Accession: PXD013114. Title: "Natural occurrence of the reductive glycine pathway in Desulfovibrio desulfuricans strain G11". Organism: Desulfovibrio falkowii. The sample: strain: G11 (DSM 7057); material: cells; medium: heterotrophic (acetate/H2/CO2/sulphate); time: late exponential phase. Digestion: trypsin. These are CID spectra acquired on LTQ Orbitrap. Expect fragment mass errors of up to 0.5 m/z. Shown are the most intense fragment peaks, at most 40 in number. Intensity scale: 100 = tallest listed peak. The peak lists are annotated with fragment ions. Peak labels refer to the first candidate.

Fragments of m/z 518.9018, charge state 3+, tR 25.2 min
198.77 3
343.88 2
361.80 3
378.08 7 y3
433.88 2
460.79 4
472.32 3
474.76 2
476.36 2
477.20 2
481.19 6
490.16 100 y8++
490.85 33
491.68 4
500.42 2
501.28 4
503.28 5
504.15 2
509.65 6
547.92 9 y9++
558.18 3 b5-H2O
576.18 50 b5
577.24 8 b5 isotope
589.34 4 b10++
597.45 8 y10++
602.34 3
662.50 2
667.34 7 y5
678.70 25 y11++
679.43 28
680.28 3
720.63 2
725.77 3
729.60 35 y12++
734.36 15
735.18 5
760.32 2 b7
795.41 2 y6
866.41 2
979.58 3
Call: PTYVDPSKC(pam)DGC(pam)K
Estimated probability: 99%
Molecular formula: C65H103N17O23S2 | Precursor mass error: -1.2 ppm | Matched intensity: 64% | Backbone bonds with an ion: 8 of 12 | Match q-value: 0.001 | Residues the ladder does not order: P6-S7, C9-D10, G11-K13